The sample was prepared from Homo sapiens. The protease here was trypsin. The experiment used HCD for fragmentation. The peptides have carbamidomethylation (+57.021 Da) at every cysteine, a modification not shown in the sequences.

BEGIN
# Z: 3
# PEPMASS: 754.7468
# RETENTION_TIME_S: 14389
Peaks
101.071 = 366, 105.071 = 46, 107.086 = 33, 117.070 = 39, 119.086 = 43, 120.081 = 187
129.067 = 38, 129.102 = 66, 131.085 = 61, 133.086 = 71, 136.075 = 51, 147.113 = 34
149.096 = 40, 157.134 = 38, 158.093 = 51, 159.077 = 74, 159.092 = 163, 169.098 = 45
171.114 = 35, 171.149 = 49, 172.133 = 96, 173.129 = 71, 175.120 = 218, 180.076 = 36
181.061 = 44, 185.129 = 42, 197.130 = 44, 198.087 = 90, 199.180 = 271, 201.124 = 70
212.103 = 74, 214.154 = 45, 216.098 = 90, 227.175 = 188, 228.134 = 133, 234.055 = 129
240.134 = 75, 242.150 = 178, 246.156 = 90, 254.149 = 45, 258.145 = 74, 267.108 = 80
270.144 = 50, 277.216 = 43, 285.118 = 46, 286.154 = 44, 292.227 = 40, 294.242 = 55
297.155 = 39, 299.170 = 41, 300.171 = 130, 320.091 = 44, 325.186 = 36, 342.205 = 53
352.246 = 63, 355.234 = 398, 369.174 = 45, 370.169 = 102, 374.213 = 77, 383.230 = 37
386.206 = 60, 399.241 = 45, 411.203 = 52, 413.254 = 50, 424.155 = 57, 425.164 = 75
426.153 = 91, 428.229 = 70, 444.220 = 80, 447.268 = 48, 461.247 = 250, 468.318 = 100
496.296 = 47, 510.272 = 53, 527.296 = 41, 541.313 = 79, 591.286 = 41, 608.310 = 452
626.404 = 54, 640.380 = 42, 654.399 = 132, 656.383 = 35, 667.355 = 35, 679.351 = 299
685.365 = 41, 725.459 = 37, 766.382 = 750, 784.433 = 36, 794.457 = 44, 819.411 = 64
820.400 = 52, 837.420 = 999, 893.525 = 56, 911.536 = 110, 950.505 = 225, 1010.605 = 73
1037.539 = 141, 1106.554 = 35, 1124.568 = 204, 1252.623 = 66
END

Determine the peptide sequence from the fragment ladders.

Precursor neutral mass is 2261.219 Da (m/z 754.7468, charge state 3+).

y series read C-terminus first; origin at water plus a proton (19.018):
y1 175.120: +156.102 = R
y2 246.156: +71.036 = A
y3 374.213: +128.057 = Q
y4 461.247: +87.034 = S
y5 608.310: +147.063 = F
y6 679.351: +71.041 = A
y7 766.382: +87.031 = S
y8 837.420: +71.038 = A
y9 950.505: +113.085 = L/I
y10 1037.539: +87.034 = S
y11 1124.568: +87.029 = S
y12 1252.623: +128.055 = Q
Last y -> MH+ (whole peptide): 1009.60 = residues not identified by this step

For the b series, read from the N-terminus and start from a proton (1.007):
b2 227.175: +226.168 = a gap consistent with L/I + L/I
b3 355.234: +128.059 = Q
b4 468.318: +113.084 = L/I
b5 654.399: +186.081 = W
b 911.536: +257.137 = perhaps E + K, or R + T (order unknown)
b 1010.605: +99.069 = V

Reading, N- to C-terminus: <226.168>QLW<257.137>VQSSLASAFSQAR (unresolved stretches are given as masses). Each L may be isoleucine.

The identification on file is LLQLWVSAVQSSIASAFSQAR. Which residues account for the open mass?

LL weighs 226.168, for the gap of 226.168.
VSA weighs 257.138, for the gap of 257.137.
Peptide mass: 2261.217 Da (calculated).

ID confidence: firm
What each peak is: 175.120 -> y1, 246.156 -> y2, 374.213 -> y3, 461.247 -> y4, 608.310 -> y5, 679.351 -> y6, 766.382 -> y7, 837.420 -> y8, 950.505 -> y9, 1037.539 -> y10, 1124.568 -> y11, 1252.623 -> y12, 227.175 -> b2, 355.234 -> b3, 468.318 -> b4, 654.399 -> b5, 911.536 -> b8, 1010.605 -> b9, 158.093 -> y1-NH3, 444.220 -> y4-NH3, 591.286 -> y5-NH3, 819.411 -> y8-H2O, 820.400 -> y8-NH3, 510.272 -> y10-H2O²⁺, 1106.554 -> y11-H2O, 893.525 -> b8-H2O, 199.180 -> a2, 626.404 -> a5, 157.134 -> internal IA-CO, 159.077 -> internal SA, 171.114 -> internal AV, 173.129 -> internal SI-CO, 185.129 -> internal IA, 198.087 -> internal QS-H2O, 201.124 -> internal SI, 214.154 -> internal LQ-CO, 216.098 -> internal QS, 228.134 -> internal VQ, 240.134 -> internal VSA-H2O, 242.150 -> internal LQ, 258.145 -> internal VSA, 286.154 -> internal WV, 299.170 -> internal AVQ, 300.171 -> internal LW, 386.206 -> internal SAVQ, 399.241 -> internal LWV, 428.229 -> internal QLW, 527.296 -> internal QLWV, 541.313 -> internal LQLW, 101.071 -> Q immonium, 120.081 -> F immonium, 159.092 -> W immonium